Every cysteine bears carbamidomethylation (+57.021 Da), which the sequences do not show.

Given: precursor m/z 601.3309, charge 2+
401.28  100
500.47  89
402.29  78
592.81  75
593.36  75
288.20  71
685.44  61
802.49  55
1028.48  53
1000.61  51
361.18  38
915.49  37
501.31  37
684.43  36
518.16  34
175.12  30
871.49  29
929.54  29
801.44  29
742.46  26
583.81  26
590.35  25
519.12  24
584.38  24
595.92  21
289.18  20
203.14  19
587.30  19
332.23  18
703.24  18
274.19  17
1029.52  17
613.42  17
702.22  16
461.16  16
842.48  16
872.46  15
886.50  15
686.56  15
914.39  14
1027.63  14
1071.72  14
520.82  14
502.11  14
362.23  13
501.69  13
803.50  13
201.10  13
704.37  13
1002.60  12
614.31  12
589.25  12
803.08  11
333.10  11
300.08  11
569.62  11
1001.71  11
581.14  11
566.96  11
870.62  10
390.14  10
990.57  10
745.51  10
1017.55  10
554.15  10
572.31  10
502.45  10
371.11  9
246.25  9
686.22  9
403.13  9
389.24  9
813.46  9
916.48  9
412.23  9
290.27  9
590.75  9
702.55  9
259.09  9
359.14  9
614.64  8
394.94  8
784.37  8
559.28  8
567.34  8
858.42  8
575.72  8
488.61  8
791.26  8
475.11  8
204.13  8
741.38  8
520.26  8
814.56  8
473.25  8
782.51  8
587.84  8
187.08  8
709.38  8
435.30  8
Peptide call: MAEEQLVLLR [99%]
Chemical formula: C52H92N14O16S; Theoretical neutral mass: 1200.6536 Da; Backbone bonds with an ion: 8 of 9; Protein: Major facilitator superfamily (MFS) profile domain-containing protein (AB1Y20_023661, A0AB34JEH1); Neutral mass: 1200.647 Da
Fragment annotation:
y3: 401.28
y4 or y8^2: 500.47
p-H2O^2: 592.81
y2: 288.20
y1 or a2: 175.12
b7: 801.44
b2: 203.14
b3: 332.23
y5: 613.42
b6: 702.22
b4: 461.16
b8: 914.39
b9: 1027.63
b5: 589.25
y7: 870.62
b7-NH3: 784.37

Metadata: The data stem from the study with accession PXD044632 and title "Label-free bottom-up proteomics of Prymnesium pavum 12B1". Sample source (organism): Prymnesium parvum. Sample conditions: strain: 12B1; material: lyophilized cell pellet; extract: tryptic peptides (urea/SDS lysate). Proteins were proteolysed with trypsin. The instrument was Orbitrap Fusion, and the fragmentation method was CID. The fragment scans are low resolution (about ±0.5 m/z).